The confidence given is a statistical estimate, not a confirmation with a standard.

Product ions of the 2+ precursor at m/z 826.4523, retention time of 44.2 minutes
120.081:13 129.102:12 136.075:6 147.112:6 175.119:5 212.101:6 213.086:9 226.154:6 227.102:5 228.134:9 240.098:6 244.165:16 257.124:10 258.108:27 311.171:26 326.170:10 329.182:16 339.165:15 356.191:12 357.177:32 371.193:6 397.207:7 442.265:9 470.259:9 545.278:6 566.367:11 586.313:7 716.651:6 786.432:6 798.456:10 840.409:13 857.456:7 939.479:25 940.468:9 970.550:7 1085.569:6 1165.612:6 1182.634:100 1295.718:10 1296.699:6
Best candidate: Q[Deamidated]GAVIPDIASLNEVPK
Est. probability: 0.98
Modified residues: deamidation on Q1; Chemical formula: C73H122N18O25; Error: +4.4 ppm; Matched intensity: 64%; Bonds covered: 9 of 15; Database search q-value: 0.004; Neutral mass: 1650.890 Da; Residues whose order the peaks leave open: Q1-A3, I8-A9, S10-L11, N12-V14
Fragment ions: [(129.102, "y1-H2O"), (147.112, "y1"), (213.086, "int. PD"), (226.154, "y2-H2O"), (228.134, "int. LN"), (240.098, "b3-H2O"), (244.165, "y2"), (258.108, "b3"), (326.170, "int. IPD"), (329.182, "a4"), (339.165, "b4-H2O"), (357.177, "b4"), (397.207, "int. PDIA"), (442.265, "a5"), (470.259, "b5"), (586.313, "y5"), (786.432, "y7"), (970.550, "y9"), (1085.569, "y10"), (1165.612, "y11-NH3"), (1182.634, "y11"), (1295.718, "y12")]

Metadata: Digestion of the proteins employed trypsin. Tandem mass spectra were obtained on Orbitrap Fusion by means of HCD fragmentation.